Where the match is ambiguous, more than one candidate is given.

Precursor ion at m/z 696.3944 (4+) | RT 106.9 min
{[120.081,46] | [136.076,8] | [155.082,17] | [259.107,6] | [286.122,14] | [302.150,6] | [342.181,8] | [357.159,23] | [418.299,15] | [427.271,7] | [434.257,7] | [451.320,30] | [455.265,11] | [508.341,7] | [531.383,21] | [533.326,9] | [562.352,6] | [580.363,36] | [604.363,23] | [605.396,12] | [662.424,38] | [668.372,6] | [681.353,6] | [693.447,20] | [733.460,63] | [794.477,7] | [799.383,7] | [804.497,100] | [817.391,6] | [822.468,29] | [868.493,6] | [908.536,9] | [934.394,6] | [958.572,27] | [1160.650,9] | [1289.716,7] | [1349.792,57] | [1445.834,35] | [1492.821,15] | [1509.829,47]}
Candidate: (tmtpro)-ILMAAPGMAIPPFIM(ox)NTLEK(tmtpro) [95%]; else (tmtpro)-ILMAAPGM(ox)AIPPFIMNTLEK(tmtpro) [5%]
The doubt is over which residue is modified.
Calculated monoisotopic mass: 2781.5492 Da
Precursor error: -0.3 ppm
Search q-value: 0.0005
Labelled peaks (best match):
{[120.081,46] "immonium F" | [136.076,8] "?" | [155.082,17] "internal PG" | [259.107,6] "?" | [286.122,14] "internal PGM" | [302.150,6] "?" | [342.181,8] "internal PPF" | [357.159,23] "internal APGM" | [418.299,15] "b1+" | [427.271,7] "?" | [434.257,7] "?" | [451.320,30] "y1+" | [455.265,11] "internal IPPF" | [508.341,7] "?" | [531.383,21] "b2+" | [533.326,9] "?" | [562.352,6] "y2-H2O+" | [580.363,36] "y2+" | [604.363,23] "?" | [605.396,12] "?" | [662.424,38] "b3+" | [668.372,6] "?" | [681.353,6] "?" | [693.447,20] "y3+" | [733.460,63] "b4+" | [794.477,7] "?" | [799.383,7] "?" | [804.497,100] "b5+" | [817.391,6] "?" | [822.468,29] "?" | [868.493,6] "?" | [908.536,9] "y5+" | [934.394,6] "?" | [958.572,27] "b7+" | [1160.650,9] "b9+" | [1289.716,7] "?" | [1349.792,57] "?" | [1445.834,35] "y10-CH4SO+" | [1492.821,15] "?" | [1509.829,47] "y10+"}

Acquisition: The sample comes from Rattus norvegicus. The sample: material: hippocampus; time: young adult (8 weeks old at start); tmt mix: ethanol gavage and water gavage rats; fraction: 4. Digestion of the proteins employed trypsin. The instrument used was Q Exactive HF.